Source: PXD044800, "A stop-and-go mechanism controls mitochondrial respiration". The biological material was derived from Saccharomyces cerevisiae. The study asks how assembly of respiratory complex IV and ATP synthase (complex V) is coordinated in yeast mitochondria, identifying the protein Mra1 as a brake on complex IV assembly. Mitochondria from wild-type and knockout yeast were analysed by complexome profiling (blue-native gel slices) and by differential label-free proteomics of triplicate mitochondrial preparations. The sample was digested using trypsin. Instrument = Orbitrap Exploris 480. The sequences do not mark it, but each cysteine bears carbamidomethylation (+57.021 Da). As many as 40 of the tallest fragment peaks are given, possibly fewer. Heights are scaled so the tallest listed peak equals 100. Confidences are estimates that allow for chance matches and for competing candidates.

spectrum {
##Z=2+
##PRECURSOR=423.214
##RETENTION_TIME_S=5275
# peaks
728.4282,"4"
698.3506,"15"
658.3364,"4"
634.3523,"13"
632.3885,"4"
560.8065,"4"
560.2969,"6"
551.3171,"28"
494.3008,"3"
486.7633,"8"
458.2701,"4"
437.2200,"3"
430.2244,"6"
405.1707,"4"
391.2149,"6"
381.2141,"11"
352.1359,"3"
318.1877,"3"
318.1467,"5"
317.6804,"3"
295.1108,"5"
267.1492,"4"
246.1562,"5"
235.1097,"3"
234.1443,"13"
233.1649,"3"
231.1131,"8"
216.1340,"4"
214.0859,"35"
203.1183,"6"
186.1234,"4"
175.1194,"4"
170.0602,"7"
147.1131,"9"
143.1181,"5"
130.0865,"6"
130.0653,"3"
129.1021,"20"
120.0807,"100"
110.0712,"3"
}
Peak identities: 147.11 -> y1, 234.14 -> y2, 381.21 -> y3, 494.30 -> y4, 551.32 -> y5, 698.35 -> y6, 295.11 -> b2, 352.14 -> b3, 129.10 -> y1-18, 130.09 -> y1-17, 216.13 -> y2-18, 634.35 -> y6-64, 231.11 -> b2-64, 391.21 -> parent-64^2, 235.11 -> internal-FS, 318.15 -> internal-M(+15.99)GL, 120.08 -> Imm-F
Shortlist:
1) FM(+15.99)GLFSK: very strong, 99%
PTMs: oxidation on M2
Calculated mass: 844.4153 Da
Matched intensity: 66%
Bonds covered: 6 of 6
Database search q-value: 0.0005
Precursor neutral mass: 844.413 Da
Peptide ends: one end was not made by the enzyme